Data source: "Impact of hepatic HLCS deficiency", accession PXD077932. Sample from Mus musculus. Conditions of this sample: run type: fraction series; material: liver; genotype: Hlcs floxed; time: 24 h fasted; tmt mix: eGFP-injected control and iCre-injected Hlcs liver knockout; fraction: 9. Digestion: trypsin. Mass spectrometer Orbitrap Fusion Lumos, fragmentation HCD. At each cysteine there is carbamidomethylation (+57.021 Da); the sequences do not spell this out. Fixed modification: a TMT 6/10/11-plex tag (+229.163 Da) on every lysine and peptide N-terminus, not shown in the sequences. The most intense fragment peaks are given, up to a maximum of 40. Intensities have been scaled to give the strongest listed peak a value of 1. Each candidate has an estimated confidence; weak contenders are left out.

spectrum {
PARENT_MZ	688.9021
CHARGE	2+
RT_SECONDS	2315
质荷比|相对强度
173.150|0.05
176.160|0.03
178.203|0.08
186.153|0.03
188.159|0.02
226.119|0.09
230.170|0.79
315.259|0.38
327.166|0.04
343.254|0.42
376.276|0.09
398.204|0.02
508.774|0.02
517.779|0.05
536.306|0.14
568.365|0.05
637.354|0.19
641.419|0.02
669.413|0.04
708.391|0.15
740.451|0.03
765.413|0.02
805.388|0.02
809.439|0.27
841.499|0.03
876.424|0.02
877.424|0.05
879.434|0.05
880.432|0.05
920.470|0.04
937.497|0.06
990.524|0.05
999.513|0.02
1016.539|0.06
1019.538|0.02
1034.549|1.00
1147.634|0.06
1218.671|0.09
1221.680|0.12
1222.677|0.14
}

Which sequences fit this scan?
LPQTATCK
P(correct): 99%
Competing matches: -

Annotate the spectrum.
226.119 [int PQ], 230.170 [cleaved tag], 315.259 [a1], 327.166 [int PQT], 343.254 [b1], 376.276 [y1], 398.204 [int PQTA], 508.774 [y7-H2O^2+], 517.779 [y7^2+], 536.306 [y2], 568.365 [b3], 637.354 [y3], 641.419 [a4], 669.413 [b4], 708.391 [y4], 740.451 [b5], 809.439 [y5], 841.499 [b6], 920.470 [y6-NH3], 937.497 [y6], 1016.539 [y7-H2O], 1034.549 [y7]

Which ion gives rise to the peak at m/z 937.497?
m/z 937.497 is due to y6, that is, the last 6 residues (QTATCK), charge 1+.

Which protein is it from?
Complement factor B (Cfb, P04186), residues 606 to 613; it is shared, with other genes numbering 1.